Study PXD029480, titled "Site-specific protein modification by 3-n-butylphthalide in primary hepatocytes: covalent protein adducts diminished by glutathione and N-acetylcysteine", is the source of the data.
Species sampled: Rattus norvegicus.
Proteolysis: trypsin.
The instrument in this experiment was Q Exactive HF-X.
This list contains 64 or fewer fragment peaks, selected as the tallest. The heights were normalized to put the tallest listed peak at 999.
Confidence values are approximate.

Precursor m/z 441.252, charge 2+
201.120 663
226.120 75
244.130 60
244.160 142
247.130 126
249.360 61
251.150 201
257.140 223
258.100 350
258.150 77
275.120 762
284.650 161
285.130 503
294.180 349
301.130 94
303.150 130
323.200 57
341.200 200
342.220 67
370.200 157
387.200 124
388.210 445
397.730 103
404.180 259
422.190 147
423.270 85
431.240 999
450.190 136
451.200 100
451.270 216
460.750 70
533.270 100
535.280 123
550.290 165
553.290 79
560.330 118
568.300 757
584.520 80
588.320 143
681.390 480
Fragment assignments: y2 +FK 294.180; y3 +H 431.240; y4 +H 568.300; y4^2+ 284.650; y5 +I 681.390; y5^2+ 341.200; y6^2+ +L 397.730; b2 +SL 201.120; b4 +IH 451.270; b5 +H 588.320; y4-H2O 550.290; a4 423.270; a5 560.330; internal IH 251.150; internal IHH 388.210; internal HHF 422.190; internal IHHF 535.280
Putative IDs: {"SLIHHFK": "very likely"}
Modified residues: none; Chemical formula: C42H64N12O9; Monoisotopic mass: 880.4919 Da; Intensity explained: 58%; Cleavages seen: 5 of 6; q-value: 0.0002; Cleavage: one end was not made by the enzyme